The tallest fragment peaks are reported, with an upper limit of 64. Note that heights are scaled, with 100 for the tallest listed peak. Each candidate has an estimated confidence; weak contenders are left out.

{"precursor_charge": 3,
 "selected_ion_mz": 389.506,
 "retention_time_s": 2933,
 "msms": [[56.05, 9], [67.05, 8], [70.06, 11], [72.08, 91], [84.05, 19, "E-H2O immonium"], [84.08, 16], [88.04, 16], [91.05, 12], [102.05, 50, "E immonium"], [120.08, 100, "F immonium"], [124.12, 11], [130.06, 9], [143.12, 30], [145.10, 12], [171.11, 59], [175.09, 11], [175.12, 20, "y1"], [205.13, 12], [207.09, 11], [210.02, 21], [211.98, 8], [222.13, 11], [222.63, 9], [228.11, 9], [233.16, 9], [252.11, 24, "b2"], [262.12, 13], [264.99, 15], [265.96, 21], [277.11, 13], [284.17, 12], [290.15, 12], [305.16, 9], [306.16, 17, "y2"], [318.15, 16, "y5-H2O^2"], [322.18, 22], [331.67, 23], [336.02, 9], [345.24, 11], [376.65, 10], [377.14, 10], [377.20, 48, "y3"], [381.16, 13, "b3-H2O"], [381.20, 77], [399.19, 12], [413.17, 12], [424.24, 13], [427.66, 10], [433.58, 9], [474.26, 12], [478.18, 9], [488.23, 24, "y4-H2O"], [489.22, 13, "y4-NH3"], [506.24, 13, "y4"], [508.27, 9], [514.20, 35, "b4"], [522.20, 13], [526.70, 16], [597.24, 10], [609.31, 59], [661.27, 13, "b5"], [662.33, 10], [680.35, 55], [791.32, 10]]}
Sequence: HNFDFEAMR
Posterior probability: 0.99
Alternatives: none close
Mods: none
Explained intensity: 31%
Backbone bonds with an ion: 6 of 8
Protein match: Copper-containing nitrite reductase (aniA, I3R6L2)
Protein positions: 221-229
Protein's organism: Haloferax mediterranei
Neutral mass: 1165.496 Da

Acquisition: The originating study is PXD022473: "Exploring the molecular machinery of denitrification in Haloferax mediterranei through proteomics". Species: Haloferax mediterranei ATCC 33500. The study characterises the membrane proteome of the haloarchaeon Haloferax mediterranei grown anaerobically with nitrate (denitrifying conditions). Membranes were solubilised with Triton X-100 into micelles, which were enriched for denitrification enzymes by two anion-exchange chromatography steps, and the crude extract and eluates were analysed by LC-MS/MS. Experimental condition: strain: R-4 (ATCC 33500); material: membrane fraction (detergent micelles); genotype: wild type; treatment: anaerobic with 50 mM nitrate (denitrifying); time: 6 days anaerobic incubation; medium: 20% salt water with 0.5% yeast extract; extract: Triton X-100 solubilised membrane proteins; method: reversed-phase peptide LC, positive ESI QTOF, Auto MS/MS. The digesting enzyme was trypsin. Peptide fragmentation: CID.